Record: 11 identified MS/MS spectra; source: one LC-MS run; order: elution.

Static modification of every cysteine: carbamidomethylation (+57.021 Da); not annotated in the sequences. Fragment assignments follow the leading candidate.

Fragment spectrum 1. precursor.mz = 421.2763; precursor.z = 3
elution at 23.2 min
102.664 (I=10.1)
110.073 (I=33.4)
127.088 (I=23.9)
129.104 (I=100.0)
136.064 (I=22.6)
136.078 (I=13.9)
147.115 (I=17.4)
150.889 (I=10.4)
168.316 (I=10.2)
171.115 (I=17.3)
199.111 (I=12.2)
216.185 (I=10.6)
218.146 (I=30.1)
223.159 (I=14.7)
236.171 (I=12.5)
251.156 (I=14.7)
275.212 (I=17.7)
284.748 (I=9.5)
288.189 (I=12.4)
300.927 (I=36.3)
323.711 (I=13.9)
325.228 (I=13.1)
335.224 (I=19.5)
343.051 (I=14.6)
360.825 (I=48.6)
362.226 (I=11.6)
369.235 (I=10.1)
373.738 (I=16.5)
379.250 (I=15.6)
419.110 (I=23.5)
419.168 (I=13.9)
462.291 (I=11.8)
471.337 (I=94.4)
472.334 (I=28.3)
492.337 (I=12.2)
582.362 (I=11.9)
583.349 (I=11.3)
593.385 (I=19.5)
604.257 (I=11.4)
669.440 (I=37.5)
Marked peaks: y1 at 147.115 | y2 at 275.212 | y4 at 471.337 | y4++ at 236.171 | y6 at 669.440 | y6++ at 335.224 | b3 at 379.250 | b4 at 492.337 | b5 at 593.385 | y1-H2O at 129.104 | b3-NH3 at 362.226 | b5-H2O++ at 288.189 | int. PVK at 325.228 | imm(H) at 110.073
Candidate: KHILTPTPVKK
Match confidence: 0.99
Elemental formula: C59H104N16O14
Calculated mass: 1260.7918 Da
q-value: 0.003
Protein: Methionyl-tRNA formyltransferase (fmt, A0A1D2JXB8)
Residues: 42-52
Measured neutral mass: 1260.807 Da

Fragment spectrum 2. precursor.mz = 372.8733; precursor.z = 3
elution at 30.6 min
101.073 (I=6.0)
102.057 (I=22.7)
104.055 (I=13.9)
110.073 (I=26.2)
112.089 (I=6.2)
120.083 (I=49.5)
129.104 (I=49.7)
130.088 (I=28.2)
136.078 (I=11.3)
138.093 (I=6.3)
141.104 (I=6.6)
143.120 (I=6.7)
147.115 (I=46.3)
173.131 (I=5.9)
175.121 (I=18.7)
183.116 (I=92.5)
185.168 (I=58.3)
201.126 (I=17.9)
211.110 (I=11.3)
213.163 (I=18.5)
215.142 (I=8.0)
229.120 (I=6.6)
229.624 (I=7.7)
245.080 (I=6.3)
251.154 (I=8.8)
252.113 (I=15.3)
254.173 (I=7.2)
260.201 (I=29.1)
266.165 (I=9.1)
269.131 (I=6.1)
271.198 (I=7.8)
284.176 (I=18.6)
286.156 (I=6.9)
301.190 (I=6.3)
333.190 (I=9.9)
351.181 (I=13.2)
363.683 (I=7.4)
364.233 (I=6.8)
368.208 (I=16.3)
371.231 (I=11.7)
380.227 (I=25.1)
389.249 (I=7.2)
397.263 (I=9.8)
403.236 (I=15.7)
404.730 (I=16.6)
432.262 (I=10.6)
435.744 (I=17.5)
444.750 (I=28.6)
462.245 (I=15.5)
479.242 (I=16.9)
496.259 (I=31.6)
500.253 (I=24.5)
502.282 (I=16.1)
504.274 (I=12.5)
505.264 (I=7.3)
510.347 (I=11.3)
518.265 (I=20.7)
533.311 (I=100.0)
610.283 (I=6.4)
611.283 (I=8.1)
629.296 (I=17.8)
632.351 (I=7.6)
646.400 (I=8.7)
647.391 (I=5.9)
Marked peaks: y1 at 147.115 | y2 at 260.201 | y3 at 389.249 | y4 at 504.274 | y6++ at 380.227 | y7++ at 444.750 | b2 at 229.120 | y1-H2O at 129.104 | y1-NH3 at 130.088 | y3-H2O at 371.231 | y7-H2O++ at 435.744 | b2-H2O at 211.110 | b4-H2O at 496.259 | a1 at 102.057 | a2 at 201.126 | int. ERVD at 500.253 | imm(R-NH3) at 112.089
Candidate: EVERVDELK
Match confidence: 0.99
Elemental formula: C47H81N13O18
Calculated mass: 1115.5823 Da
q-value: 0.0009
Measured neutral mass: 1115.598 Da

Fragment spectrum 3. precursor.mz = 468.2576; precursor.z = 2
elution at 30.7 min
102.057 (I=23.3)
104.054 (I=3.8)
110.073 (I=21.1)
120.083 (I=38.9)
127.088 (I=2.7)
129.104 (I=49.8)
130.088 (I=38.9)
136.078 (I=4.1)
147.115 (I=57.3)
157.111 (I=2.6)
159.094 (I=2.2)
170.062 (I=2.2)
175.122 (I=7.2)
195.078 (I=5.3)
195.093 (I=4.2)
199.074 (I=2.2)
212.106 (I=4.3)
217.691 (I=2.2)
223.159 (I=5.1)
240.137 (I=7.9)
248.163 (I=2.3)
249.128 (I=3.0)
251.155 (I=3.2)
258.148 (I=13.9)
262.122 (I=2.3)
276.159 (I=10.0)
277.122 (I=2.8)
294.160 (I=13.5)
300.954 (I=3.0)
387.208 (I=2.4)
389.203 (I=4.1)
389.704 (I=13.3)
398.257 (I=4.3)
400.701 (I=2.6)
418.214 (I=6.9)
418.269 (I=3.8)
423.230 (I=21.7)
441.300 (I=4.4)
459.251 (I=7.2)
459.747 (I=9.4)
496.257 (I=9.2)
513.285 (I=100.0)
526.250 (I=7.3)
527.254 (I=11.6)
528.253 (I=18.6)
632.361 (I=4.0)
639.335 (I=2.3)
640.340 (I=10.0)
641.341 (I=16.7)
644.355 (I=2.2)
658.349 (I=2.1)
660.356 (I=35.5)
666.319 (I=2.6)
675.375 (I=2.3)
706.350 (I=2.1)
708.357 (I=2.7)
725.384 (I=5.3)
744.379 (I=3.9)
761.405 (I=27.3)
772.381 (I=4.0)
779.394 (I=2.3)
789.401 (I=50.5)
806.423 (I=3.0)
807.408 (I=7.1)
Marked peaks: y1 at 147.115 | y2 at 276.159 | y3 at 423.230 | y6 at 666.319 | b4 at 398.257 | b5 at 513.285 | b6 at 660.356 | b7 at 789.401 | y1-H2O at 129.104 | y1-NH3 at 130.088 | y2-H2O at 258.148 | b5-NH3 at 496.257 | b7-NH3 at 772.381 | a6 at 632.361 | a7 at 761.405 | p-H2O++ at 459.251 | p-NH3++ at 459.747 | int. FE-CO at 249.128 | int. FE at 277.122 | imm(E) at 102.057 | imm(F) at 120.083
Candidate: RLGADFEK
Match confidence: 0.99
Elemental formula: C41H66N12O13
Calculated mass: 934.4872 Da
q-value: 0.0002
Protein: Uncharacterized protein (BTBSAS_30072, A0A1D2K4H5)
Residues: 59-66
Measured neutral mass: 934.501 Da

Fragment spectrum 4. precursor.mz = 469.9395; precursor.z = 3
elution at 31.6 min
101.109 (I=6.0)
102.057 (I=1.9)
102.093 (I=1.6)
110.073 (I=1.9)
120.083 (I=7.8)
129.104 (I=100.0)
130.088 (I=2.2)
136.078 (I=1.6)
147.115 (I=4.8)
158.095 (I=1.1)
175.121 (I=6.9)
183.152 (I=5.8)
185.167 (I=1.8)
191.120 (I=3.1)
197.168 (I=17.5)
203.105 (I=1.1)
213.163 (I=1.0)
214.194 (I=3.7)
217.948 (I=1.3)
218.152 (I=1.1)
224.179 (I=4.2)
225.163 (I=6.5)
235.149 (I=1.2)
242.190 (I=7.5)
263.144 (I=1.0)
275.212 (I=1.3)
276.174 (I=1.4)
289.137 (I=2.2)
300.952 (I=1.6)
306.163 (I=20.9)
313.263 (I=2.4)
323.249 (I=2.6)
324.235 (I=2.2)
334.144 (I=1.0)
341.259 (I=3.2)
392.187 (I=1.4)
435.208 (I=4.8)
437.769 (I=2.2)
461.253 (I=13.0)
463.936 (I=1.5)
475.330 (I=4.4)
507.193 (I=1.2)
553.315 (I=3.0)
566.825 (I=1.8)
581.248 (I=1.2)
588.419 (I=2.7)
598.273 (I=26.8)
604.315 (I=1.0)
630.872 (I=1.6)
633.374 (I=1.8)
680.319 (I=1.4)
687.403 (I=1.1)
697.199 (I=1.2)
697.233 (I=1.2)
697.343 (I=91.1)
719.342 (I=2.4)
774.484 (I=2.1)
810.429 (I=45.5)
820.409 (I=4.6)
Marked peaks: y1 at 147.115 | y2 at 275.212 | y4 at 475.330 | y5 at 588.419 | y7 at 774.484 | y10++ at 566.825 | y11++ at 630.872 | b2 at 276.174 | y1-H2O at 129.104 | y1-NH3 at 130.088 | p-H2O+++ at 463.936 | imm(K) at 101.109 | imm(E) at 102.057 | imm(F) at 120.083
Candidate: FKTEQGELSLKK
Match confidence: 0.90
Elemental formula: C63H106N16O20
Calculated mass: 1406.7769 Da
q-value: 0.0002
Protein: Biotin carboxyl carrier protein of acetyl-CoA carboxylase (accB, A0A1D2L755)
Residues: 24-35
Measured neutral mass: 1406.797 Da
Likely co-fragmented peptide: KIVYEMR/2 at m/z 469.77, with y1 at 175.121 | b2 at 242.190 | y2 at 306.163 | b3 at 341.259 | y3 at 435.208 | y4 at 598.273 | b5 at 633.374 | y5 at 697.343 | y6 at 810.429

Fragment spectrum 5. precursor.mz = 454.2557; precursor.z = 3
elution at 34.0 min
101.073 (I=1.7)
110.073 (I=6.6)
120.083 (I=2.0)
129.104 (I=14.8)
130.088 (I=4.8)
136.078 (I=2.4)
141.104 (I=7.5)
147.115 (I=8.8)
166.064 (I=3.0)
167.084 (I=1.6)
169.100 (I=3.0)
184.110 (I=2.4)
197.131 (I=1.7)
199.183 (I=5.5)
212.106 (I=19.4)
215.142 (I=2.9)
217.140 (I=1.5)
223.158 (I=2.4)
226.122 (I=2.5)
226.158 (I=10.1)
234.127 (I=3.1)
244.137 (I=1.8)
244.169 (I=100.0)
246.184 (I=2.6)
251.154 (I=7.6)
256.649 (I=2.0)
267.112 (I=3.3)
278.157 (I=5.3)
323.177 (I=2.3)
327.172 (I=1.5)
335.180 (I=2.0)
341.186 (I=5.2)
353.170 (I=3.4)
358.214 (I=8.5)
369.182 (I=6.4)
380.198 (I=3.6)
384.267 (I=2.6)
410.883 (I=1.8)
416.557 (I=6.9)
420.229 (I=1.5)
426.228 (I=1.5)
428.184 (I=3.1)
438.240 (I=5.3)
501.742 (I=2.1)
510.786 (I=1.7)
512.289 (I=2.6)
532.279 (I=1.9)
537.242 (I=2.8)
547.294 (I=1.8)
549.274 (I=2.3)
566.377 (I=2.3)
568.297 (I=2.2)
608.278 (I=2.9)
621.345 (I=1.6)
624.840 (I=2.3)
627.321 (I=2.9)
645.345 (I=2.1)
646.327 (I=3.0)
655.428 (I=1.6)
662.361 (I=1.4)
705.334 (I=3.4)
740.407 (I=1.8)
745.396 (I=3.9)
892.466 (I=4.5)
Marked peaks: y1 at 147.115 | y2 at 246.184 | y4 at 512.289 | y4++ at 256.649 | y5 at 627.321 | y6 at 740.407 | y10+++ at 416.557 | b2 at 251.154 | b3 at 380.198 | b5 at 621.345 | y1-H2O at 129.104 | y1-NH3 at 130.088 | y9-NH3++ at 547.294 | b9-H2O++ at 549.274 | a2 at 223.158 | imm(Q) at 101.073 | imm(H) at 110.073
Candidate: LHELQLDHEVK
Match confidence: 0.90
Elemental formula: C60H97N17O19
Calculated mass: 1359.7147 Da
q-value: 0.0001
Protein: Uncharacterized protein (BTBSAS_20258, A0A2X0QQY7)
Residues: 27-37
Measured neutral mass: 1359.745 Da

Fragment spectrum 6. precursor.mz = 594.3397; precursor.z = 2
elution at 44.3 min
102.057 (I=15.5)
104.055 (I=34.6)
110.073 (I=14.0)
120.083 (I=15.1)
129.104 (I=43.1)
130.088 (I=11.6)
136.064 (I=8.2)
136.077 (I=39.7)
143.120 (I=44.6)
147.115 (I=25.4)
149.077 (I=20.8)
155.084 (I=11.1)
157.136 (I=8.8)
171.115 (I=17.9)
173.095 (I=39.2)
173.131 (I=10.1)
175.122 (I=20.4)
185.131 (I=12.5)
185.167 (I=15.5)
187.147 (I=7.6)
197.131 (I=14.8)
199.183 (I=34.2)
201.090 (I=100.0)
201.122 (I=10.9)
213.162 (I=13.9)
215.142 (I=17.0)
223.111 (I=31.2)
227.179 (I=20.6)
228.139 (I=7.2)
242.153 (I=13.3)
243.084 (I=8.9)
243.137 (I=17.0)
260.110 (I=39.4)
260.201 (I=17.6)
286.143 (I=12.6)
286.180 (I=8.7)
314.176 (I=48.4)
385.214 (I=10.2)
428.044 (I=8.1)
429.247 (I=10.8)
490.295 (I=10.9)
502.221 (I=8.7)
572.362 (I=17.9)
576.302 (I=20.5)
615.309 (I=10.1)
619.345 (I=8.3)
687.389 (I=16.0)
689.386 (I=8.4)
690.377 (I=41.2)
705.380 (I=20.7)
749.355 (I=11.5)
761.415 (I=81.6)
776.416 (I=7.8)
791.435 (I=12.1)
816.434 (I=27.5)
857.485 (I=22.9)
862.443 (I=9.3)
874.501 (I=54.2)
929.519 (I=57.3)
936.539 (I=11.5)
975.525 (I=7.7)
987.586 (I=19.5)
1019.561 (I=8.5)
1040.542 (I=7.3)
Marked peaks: y1 at 147.115 | y2 at 260.201 | y4 at 490.295 | y5 at 619.345 | y6 at 690.377 | y7 at 761.415 | y8 at 874.501 | y9 at 987.586 | b2 at 201.090 | b3 at 314.176 | y1-H2O at 129.104 | y1-NH3 at 130.088 | a2 at 173.095 | a3 at 286.180 | int. LAAE at 385.214 | imm(E) at 102.057
Candidate: AEILAAETEIK
Match confidence: 0.99
Elemental formula: C52H90N12O19
Calculated mass: 1186.6445 Da
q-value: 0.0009
Protein: ABC transporter ATP-binding protein (CNY62_02695, A0A1D2L7Y9)
Residues: 543-553
Measured neutral mass: 1186.665 Da
Likely co-fragmented peptide: MQLEDGNIIR/2 at m/z 594.82, with y1 at 175.122 | b2 at 260.110 | y5 at 572.362 | y6 at 687.389 | y7 at 816.434 | y8 at 929.519

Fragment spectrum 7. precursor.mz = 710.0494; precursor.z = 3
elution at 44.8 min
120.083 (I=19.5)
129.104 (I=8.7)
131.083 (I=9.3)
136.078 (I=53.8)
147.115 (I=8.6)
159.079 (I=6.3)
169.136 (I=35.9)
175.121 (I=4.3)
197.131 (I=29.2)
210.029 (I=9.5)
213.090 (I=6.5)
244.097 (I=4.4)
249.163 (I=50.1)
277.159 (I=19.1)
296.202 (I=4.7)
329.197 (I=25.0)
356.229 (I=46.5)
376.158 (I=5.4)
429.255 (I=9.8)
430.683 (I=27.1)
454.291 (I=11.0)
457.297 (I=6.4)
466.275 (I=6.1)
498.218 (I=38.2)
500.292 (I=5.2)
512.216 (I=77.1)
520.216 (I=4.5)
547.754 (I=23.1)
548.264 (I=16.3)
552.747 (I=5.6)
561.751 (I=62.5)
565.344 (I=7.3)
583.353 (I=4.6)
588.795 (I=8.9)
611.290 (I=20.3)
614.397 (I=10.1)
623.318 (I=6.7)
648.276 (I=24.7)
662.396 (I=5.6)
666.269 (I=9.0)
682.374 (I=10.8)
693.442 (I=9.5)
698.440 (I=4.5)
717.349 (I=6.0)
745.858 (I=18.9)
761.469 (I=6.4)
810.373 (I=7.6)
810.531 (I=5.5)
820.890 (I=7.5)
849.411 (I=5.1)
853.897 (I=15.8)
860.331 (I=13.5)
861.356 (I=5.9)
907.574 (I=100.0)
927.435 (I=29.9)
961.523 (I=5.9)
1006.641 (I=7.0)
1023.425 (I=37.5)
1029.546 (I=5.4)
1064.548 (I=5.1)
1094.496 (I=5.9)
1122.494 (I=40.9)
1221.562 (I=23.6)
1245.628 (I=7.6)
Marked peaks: y1 at 147.115 | y6 at 614.397 | y7++ at 356.229 | y9 at 907.574 | y9++ at 454.291 | y10 at 1006.641 | b5 at 520.216 | b7 at 648.276 | b9++ at 430.683 | b10 at 1023.425 | b10++ at 512.216 | b11 at 1122.494 | b11++ at 561.751 | b12 at 1221.562 | b12++ at 611.290 | y1-H2O at 129.104 | y7-H2O at 693.442 | y19-H2O++ at 961.523 | b11-H2O++ at 552.747 | a11 at 1094.496 | int. GT-CO at 131.083 | int. GT at 159.079 | int. VP-CO at 169.136 | int. VP at 197.131 | int. PD at 213.090 | int. VVP at 296.202 | int. PDY at 376.158 | int. PPGTI at 466.275 | int. PPGTIV at 565.344 | imm(Y) at 136.078
Candidate: GMHGHGAPDYVVPVPPGTIVK
Match confidence: 0.90
Elemental formula: C97H150N26O26S
Calculated mass: 2127.0935 Da
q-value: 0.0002
Measured neutral mass: 2127.126 Da
Likely co-fragmented peptide: YIFSEGGMSETDDLQKPGR/3 at m/z 710.68, with y1 at 175.121 | b2 at 277.159 | y3 at 329.197 | y4 at 457.297 | y6 at 698.440 | y9 at 1029.546 | y11 at 1245.628

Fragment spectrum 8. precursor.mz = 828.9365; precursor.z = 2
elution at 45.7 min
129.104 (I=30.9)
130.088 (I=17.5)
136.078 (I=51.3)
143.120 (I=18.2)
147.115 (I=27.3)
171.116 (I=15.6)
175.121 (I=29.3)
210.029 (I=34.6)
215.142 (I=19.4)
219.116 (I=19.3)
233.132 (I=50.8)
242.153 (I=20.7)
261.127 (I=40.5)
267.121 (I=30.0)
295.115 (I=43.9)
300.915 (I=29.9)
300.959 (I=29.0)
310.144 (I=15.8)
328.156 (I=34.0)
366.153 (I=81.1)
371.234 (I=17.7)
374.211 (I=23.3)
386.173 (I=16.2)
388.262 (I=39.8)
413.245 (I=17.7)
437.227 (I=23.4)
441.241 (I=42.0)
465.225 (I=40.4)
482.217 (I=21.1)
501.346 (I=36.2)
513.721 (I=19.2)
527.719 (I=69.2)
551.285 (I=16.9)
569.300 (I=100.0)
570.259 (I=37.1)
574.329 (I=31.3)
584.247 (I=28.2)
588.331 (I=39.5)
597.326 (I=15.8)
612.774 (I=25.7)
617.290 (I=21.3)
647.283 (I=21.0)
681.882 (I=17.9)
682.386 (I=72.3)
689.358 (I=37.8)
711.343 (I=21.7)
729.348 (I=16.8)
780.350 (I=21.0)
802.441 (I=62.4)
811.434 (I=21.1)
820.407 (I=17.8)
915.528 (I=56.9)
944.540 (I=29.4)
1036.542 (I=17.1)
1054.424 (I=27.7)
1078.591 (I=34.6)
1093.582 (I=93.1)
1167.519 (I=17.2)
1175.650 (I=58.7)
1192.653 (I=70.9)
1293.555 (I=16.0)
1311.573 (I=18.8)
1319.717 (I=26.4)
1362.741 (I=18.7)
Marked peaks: y1 at 175.121 | y8 at 1036.542 | y9 at 1093.582 | y10 at 1192.653 | y12 at 1362.741 | y12++ at 681.882 | b2 at 295.115 | b3 at 366.153 | b4 at 465.225 | a2 at 267.121 | a4 at 437.227 | p-NH3++ at 820.407 | imm(Y) at 136.078
Candidate: YMAVVGFNEETIKR
Match confidence: 0.90
Elemental formula: C74H117N19O22S
Calculated mass: 1655.8341 Da
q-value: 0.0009
Measured neutral mass: 1655.858 Da

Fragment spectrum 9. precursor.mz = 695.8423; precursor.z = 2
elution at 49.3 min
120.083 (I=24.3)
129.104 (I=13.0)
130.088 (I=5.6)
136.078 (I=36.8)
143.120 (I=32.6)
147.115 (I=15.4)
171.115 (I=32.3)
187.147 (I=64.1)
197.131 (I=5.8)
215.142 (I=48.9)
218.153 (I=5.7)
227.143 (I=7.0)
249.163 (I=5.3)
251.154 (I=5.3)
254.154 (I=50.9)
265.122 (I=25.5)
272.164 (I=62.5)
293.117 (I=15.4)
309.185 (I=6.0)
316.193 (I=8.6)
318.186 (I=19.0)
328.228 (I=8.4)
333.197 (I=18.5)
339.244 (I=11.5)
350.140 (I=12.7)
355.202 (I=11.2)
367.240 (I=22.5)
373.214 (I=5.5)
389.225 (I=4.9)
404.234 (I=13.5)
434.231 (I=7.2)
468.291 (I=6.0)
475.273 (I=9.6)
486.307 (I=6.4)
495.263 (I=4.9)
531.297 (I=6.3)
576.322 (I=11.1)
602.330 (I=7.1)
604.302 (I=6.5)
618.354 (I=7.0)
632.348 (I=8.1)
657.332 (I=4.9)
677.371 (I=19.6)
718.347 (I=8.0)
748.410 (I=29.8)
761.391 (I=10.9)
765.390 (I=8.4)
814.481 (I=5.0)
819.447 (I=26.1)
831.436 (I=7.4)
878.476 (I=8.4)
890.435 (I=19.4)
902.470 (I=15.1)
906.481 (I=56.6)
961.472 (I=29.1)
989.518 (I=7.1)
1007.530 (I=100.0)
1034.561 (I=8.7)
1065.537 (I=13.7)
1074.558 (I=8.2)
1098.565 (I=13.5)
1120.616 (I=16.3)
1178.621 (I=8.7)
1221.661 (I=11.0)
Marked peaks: y1 at 147.115 | y2 at 218.153 | y4 at 434.231 | y6 at 618.354 | y7 at 765.390 | y8 at 878.476 | y10 at 1098.565 | b2 at 293.117 | b3 at 350.140 | y1-H2O at 129.104 | y1-NH3 at 130.088 | y8-CH4SO at 814.481 | y10-CH4SO at 1034.561 | a2 at 265.122 | imm(Y) at 136.078
Candidate: YEGYLM[Oxidation]ALSEAK
Match confidence: 0.90
Elemental formula: C62H95N13O21S
Calculated mass: 1389.6486 Da
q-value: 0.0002
Protein: Catabolite control protein A (ccpA, A0A1D2KYW2)
Residues: 196-207
Measured neutral mass: 1389.670 Da
Likely co-fragmented peptide: GITITSAATTAAWK/2 at m/z 696.39, with b2 at 171.115 | b3 at 272.164 | y2 at 333.197 | y3 at 404.234 | y4 at 475.273 | y5 at 576.322 | y6 at 677.371 | y7 at 748.410 | y8 at 819.447 | y9 at 906.481 | y10 at 1007.530 | y11 at 1120.616 | y12 at 1221.661

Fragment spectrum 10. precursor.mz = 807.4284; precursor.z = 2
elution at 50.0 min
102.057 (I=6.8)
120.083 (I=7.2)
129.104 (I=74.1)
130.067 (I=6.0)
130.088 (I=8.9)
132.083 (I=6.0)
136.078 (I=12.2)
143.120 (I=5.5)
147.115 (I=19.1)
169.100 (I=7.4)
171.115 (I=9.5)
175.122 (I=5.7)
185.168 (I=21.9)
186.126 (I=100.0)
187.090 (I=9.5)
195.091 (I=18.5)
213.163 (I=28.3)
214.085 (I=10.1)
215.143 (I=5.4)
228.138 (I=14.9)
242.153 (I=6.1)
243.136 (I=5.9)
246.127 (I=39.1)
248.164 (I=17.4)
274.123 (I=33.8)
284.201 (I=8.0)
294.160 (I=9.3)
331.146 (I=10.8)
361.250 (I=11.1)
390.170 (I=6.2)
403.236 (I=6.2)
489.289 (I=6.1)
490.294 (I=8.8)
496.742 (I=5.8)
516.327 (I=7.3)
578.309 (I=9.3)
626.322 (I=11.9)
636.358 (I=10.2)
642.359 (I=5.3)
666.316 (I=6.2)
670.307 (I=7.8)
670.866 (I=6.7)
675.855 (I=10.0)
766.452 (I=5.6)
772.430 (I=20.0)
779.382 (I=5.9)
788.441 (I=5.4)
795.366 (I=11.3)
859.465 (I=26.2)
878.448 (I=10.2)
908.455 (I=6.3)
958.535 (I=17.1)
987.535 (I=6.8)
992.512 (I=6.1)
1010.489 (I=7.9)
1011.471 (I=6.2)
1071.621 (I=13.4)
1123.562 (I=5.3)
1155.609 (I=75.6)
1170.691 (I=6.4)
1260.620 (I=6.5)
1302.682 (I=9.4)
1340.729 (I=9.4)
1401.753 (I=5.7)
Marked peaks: y1 at 147.115 | y2 at 248.164 | y3 at 361.250 | y4 at 490.294 | y6 at 766.452 | y9 at 1155.609 | y9++ at 578.309 | y10++ at 642.359 | y11 at 1340.729 | y11++ at 670.866 | b2 at 274.123 | b3 at 331.146 | b8 at 1011.471 | y1-H2O at 129.104 | y1-NH3 at 130.088 | a2 at 246.127 | int. PYE at 390.170 | int. PYEYLE at 795.366 | imm(E) at 102.057 | imm(Y) at 136.078
Candidate: SWGKPYEYLELTK
Match confidence: 0.99
Elemental formula: C77H112N16O22
Calculated mass: 1612.8137 Da
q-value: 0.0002
Protein: 5-amino-6-ribitylamino-2,4(1H, 3H)-pyrimidinedione 5'-phosphate phosphatase (Promiscuous) (ribZC, A0A1D2KYN2)
Residues: 179-191
Measured neutral mass: 1612.842 Da
Likely co-fragmented peptide: GHVGATM[Oxidation]PGSVLQVLVSPGDKVEK/3 at m/z 807.78, with b2 at 195.091 | b3 at 294.160 | b7 at 670.307 | y7 at 772.430 | y8 at 859.465 | y9 at 958.535 | b11 at 1010.489 | y10 at 1071.621 | y11 at 1170.691

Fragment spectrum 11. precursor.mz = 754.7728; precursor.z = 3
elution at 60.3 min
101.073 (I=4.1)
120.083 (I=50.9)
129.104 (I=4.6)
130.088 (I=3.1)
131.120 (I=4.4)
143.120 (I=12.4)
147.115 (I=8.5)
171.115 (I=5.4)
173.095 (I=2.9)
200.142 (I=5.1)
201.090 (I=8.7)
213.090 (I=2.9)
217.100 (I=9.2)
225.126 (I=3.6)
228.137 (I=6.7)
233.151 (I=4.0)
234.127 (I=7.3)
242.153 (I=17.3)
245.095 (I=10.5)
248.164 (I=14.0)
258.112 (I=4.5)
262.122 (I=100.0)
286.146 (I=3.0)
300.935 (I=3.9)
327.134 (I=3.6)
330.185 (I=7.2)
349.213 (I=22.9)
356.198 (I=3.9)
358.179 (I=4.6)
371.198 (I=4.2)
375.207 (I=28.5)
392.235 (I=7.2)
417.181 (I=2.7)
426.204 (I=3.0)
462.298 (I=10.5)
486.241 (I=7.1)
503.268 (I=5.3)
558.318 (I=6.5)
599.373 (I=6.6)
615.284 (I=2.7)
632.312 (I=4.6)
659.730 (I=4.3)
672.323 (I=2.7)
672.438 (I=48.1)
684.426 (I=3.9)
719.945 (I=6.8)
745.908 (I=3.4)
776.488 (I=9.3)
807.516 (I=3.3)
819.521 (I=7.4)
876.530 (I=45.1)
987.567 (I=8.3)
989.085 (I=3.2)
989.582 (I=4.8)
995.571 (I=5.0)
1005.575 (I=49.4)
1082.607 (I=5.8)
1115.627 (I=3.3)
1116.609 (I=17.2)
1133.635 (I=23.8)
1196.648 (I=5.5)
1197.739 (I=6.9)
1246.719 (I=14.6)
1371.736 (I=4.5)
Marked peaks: y1 at 147.115 | y2 at 248.164 | y11 at 1197.739 | y11++ at 599.373 | y13++ at 684.426 | y14++ at 719.945 | y15++ at 776.488 | y19++ at 989.085 | y19+++ at 659.730 | b2 at 171.115 | b3 at 286.146 | y1-H2O at 129.104 | y1-NH3 at 130.088 | a2 at 143.120 | y19++ M+1 at 989.582
Candidate: GIDPDNVLAGLPIGIKDNIVTK
Match confidence: 0.90
Elemental formula: C101H172N26O32
Calculated mass: 2261.2631 Da
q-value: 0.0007
Protein: Glutamyl-tRNA(Gln) amidotransferase subunit A (gatA, A0A1D2L951)
Residues: 62-83
Measured neutral mass: 2261.297 Da
Likely co-fragmented peptide: FNLQEGFPLLTTK/2 at m/z 754.42, with b2 at 262.122 | y3 at 349.213 | b3 at 375.207 | y4 at 462.298 | b4 at 503.268 | b5 at 632.312 | y6 at 672.438 | y8 at 876.530 | y9 at 1005.575 | y10 at 1133.635 | y11 at 1246.719

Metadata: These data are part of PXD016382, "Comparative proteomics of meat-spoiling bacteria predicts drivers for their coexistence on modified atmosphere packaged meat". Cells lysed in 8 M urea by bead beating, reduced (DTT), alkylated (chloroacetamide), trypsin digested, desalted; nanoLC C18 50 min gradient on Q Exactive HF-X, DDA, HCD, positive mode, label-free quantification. Recorded for this sample: material: bacterial cells; medium: meat simulation medium; time: exponential growth phase. Digestion enzyme: trypsin. MS/MS on Q Exactive HF-X, fragmentation by HCD.